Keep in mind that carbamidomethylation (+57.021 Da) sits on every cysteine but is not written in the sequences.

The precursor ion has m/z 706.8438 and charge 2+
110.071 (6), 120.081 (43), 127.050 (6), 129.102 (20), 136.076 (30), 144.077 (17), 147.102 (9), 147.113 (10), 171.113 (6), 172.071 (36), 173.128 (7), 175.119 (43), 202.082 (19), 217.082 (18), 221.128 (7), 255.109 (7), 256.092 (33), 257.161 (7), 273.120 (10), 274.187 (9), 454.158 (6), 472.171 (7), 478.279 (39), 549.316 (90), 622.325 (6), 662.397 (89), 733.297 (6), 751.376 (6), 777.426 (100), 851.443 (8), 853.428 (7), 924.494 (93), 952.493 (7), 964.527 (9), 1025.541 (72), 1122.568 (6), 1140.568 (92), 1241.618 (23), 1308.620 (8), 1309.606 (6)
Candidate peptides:
1) NGTDTFDIAGFVR: 0.99
Mods: none | Chemical formula: C62H93N17O21 | Backbone bonds with an ion: 10 of 12 | Source protein: Methylthioribose-1-phosphate isomerase (A0A3Q7IGT1) | Residues: 424-436 | Protein's organism: Solanum lycopersicum | Observed mass: 1411.673 Da | Stretches of unproven order: N1-G2, G10-F11
Ions assigned:
- y7, 777.426
- y8, 924.494
- y10, 1140.568
- y5, 549.316
- y6, 662.397
- y9, 1025.541
- imm F, 120.081
- y1, 175.119
- y4, 478.279
- b2, 172.071
- b3-NH3, 256.092
- y11, 1241.618
- internal TD, 217.082
- a2, 144.077
- b3, 273.120
- y2, 274.187
- b3-H2O, 255.109
- b5-NH3, 472.171
- y2-NH3, 257.161
- y10-H2O, 1122.568

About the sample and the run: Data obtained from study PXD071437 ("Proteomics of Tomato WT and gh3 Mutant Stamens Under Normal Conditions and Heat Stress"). The biological material was derived from Solanum lycopersicum. Sample details: strain: Micro-Tom; material: stamens from 10 mm floral buds. Proteolysis: trypsin. Instrument: Q Exactive.